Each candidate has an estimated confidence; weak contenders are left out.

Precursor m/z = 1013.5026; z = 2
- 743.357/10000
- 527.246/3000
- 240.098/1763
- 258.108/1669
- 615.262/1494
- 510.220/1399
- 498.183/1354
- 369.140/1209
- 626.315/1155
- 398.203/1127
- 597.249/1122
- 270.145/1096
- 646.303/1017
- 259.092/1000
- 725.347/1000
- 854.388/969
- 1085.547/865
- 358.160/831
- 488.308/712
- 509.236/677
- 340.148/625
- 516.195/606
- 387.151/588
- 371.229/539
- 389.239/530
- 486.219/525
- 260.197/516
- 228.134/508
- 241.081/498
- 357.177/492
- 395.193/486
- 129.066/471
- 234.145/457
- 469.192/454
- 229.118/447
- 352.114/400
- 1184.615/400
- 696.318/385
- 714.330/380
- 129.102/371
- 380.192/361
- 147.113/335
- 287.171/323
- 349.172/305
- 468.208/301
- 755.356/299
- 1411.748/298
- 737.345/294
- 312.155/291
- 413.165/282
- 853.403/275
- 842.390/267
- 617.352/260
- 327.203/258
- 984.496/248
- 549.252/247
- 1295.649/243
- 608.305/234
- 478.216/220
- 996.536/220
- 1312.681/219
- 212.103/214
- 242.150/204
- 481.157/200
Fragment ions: 147.113 -> y1 +K, 234.145 -> y2 +S, 349.172 -> y3 +D, 478.216 -> y4 +E, 549.252 -> y5 +A, 646.303 -> y6 +P, 743.357 -> y7 +P, 984.496 -> y9 +LQ, 1085.547 -> y10 +T, 1184.615 -> y11 +V, 1312.681 -> y12 +Q, 1411.748 -> y13 +V, 258.108 -> b2 +EQ, 387.151 -> b3 +E, 516.195 -> b4 +E, 615.262 -> b5 +V, 714.330 -> b6 +V, 842.390 -> b7 +Q, 129.102 -> y1-H2O, 725.347 -> y7-H2O, 853.403 -> y8-H2O, 854.388 -> y8-NH3, 1295.649 -> y12-NH3, 240.098 -> b2-H2O, 241.081 -> b2-NH3, 369.140 -> b3-H2O, 498.183 -> b4-H2O, 597.249 -> b5-H2O, 696.318 -> b6-H2O, 228.134 -> VQ internal, 229.118 -> EV internal, 242.150 -> LQ internal, 259.092 -> EE internal, 327.203 -> VVQ internal, 340.148 -> EEV-H2O internal, 358.160 -> EEV internal, 395.193 -> PPAE internal, 413.165 -> PAED internal, 486.219 -> QEEV internal, 510.220 -> PPAED internal
Proposed peptide: EQEEVVQVTLQPPAEDSK (almost certain, 99%)
Mods: none
Chemical formula: C86H140N22O34
Theoretical neutral mass: 2024.9902 Da
Mass error: +0.2 ppm
Matched intensity: 71%
Bond coverage: 15 of 17
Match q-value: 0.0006
Protein's organism: Spodoptera frugiperda

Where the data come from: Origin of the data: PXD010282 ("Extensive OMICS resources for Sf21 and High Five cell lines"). Species listed for the study: Spodoptera frugiperda and Trichoplusia ni. Recorded for this sample: strain: Sf21; material: cells; extract: tryptic peptides, high pH reversed-phase prefractionated; method: MaxQuant Andromeda peak list, HCD FTMS. Proteolysis was carried out with trypsin. Charge deconvolution was applied to those fragments whose charge was readable.